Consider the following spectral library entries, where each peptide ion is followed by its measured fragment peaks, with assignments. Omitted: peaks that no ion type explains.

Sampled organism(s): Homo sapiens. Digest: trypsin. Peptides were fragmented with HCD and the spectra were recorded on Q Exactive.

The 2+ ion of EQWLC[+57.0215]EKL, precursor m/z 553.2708
102.055  7 (a_1)
132.101  5 (y_1)
159.091  62 (Imm-W)
240.097  40 (b_2-18)
258.106  25 (b_2)
260.195  23 (y_2)
290.079  16 (internal C[+57.0215]E)
300.170  5 (internal WL)
371.225  6 (y_3-18)
389.239  7 (y_3)
416.203  7 (y_6-17^2+)
418.173  15 (internal C[+57.0215]EK)
424.718  9 (y_6^2+)
426.176  57 (b_3-18)
531.256  5 (y_4-18)
539.259  8 (b_4-18)
549.267  81 (y_4)
589.237  6 (internal WLC[+57.0215]E)
662.351  63 (y_5)
848.429  100 (y_6)
Est. probability: 99%

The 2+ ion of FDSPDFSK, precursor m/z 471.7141
120.081  100 (Imm-F)
129.102  9 (y_1-18)
130.086  6 (y_1-17)
147.113  12 (y_1)
213.086  2 (internal PD)
234.144  8 (y_2)
235.108  30 (a_2)
263.102  35 (b_2)
300.119  2 (internal DSP)
331.660  8 (y_6-18^2+)
340.663  2 (y_6^2+)
350.135  2 (b_3)
360.153  2 (internal PDF)
381.214  9 (y_3)
419.192  3 (a_4)
447.188  3 (b_4)
496.241  8 (y_4)
593.291  24 (y_5)
662.313  3 (y_6-18)
680.323  45 (y_6)
777.338  7 (y_7-18)
795.351  26 (y_7)
Est. probability: 99%

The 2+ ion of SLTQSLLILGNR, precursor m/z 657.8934
173.129  83 (a_2)
175.119  39 (y_1)
201.123  68 (b_2)
302.172  14 (b_3)
346.184  80 (y_3)
412.217  12 (b_4-18)
459.268  93 (y_4)
498.304  15 (y_9-18^2+)
548.832  11 (y_10-18^2+)
572.354  88 (y_5)
685.438  100 (y_6)
798.518  72 (y_7)
885.551  84 (y_8)
1013.605  37 (y_9)
Est. probability: 99%

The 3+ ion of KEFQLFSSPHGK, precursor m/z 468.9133
101.071  6 (Imm-Q)
102.055  8 (Imm-E)
110.071  9 (Imm-H)
120.081  100 (Imm-F)
129.102  29 (y_1-18)
130.086  8 (y_1-17)
147.113  19 (y_1)
204.134  3 (y_2)
219.626  3 (y_4^2+)
276.133  6 (internal FQ)
341.192  9 (y_3)
380.190  7 (y_7^2+)
438.245  25 (y_4)
516.243  15 (b_4-17)
525.277  10 (y_5)
533.270  17 (b_4)
601.295  9 (b_10^2+)
612.308  59 (y_6)
629.333  10 (b_5-17)
646.353  35 (b_5)
759.378  20 (y_7)
Est. probability: 99%

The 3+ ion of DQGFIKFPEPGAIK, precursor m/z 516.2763
102.054  13 (Imm-E)
120.080  100 (Imm-F)
129.101  99 (y_1-18)
130.085  13 (y_1-17)
147.112  33 (y_1)
226.081  13 (b_2-18)
226.117  13 (internal PGA)
227.064  19 (b_2-17)
242.183  17 (y_2-18)
244.090  40 (b_2)
301.112  12 (b_3)
356.201  7 (y_7^2+)
485.304  79 (y_5)
493.780  7 (y_9^2+)
652.369  39 (y_12^2+)
711.396  70 (y_7)
858.464  37 (y_8)
Est. probability: 98%

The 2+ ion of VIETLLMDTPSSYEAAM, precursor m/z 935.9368
102.054  17 (Imm-E)
136.074  80 (Imm-Y)
143.080  13 (internal AA)
150.057  80 (y_1)
185.163  38 (a_2)
213.158  51 (b_2)
221.093  66 (y_2)
243.131  14 (internal IE)
292.128  17 (y_3)
293.109  22 (internal YE)
326.168  20 (internal IET-18)
328.219  11 (internal TLL)
342.199  27 (b_3)
344.177  14 (internal IET)
364.145  14 (internal YEA)
425.234  40 (b_4-18)
435.181  12 (internal PSSY)
443.246  59 (b_4)
457.262  26 (internal IETL)
528.335  26 (a_5)
538.318  82 (b_5-18)
556.328  98 (b_5)
564.225  42 (internal PSSYE)
635.257  45 (internal PSSYEA)
651.402  34 (b_6-18)
669.415  100 (b_6)
782.437  14 (b_7-18)
800.448  34 (b_7)
855.345  64 (y_8)
915.475  24 (b_8)
956.395  19 (y_9)
998.503  12 (b_9-18)
1016.529  50 (b_9)
1269.624  21 (b_12-18)
Est. probability: 99%